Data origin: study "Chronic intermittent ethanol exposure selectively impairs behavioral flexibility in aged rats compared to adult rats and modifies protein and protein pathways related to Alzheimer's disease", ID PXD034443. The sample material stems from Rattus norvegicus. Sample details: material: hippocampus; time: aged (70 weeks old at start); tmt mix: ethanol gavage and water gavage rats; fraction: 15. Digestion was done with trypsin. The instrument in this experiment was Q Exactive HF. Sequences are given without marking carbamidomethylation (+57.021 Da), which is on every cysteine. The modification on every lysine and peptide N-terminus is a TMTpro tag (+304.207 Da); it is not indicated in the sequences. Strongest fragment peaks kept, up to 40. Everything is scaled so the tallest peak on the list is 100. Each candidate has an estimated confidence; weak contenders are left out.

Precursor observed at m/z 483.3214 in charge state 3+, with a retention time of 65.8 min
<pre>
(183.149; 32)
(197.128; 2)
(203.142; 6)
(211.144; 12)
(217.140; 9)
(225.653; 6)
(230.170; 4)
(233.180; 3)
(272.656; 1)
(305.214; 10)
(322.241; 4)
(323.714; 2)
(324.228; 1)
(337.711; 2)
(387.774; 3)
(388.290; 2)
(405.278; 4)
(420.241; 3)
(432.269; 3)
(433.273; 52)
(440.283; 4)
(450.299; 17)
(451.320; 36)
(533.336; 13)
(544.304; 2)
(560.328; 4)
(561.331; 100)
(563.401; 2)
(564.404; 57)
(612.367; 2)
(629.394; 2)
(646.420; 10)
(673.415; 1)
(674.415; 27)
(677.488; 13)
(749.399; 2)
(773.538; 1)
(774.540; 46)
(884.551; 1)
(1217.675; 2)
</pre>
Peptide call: QQIPILK
Confidence: 0.99
Modified residues: only the fixed ones
Elemental formula: C55[13C]14H120N12[15N]4O16
Error: +0.3 ppm
Share of listed intensity explained: 84%
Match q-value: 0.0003
Interpreted peaks:
<pre>
(183.149; 32) IP-CO internal
(197.128; 2) ?
(203.142; 6) ?
(211.144; 12) IP internal
(217.140; 9) ?
(225.653; 6) ?
(230.170; 4) ?
(233.180; 3) ?
(272.656; 1) ?
(305.214; 10) whole tag
(322.241; 4) ?
(323.714; 2) ?
(324.228; 1) IPI internal
(337.711; 2) ?
(387.774; 3) y4²⁺
(388.290; 2) ?
(405.278; 4) a1
(420.241; 3) ?
(432.269; 3) ?
(433.273; 52) b1
(440.283; 4) ?
(450.299; 17) ?
(451.320; 36) y1
(533.336; 13) a2
(544.304; 2) b2-NH3
(560.328; 4) ?
(561.331; 100) b2
(563.401; 2) ?
(564.404; 57) y2
(612.367; 2) ?
(629.394; 2) ?
(646.420; 10) a3
(673.415; 1) ?
(674.415; 27) b3
(677.488; 13) y3
(749.399; 2) ?
(773.538; 1) ?
(774.540; 46) y4
(884.551; 1) b5
(1217.675; 2) ?
</pre>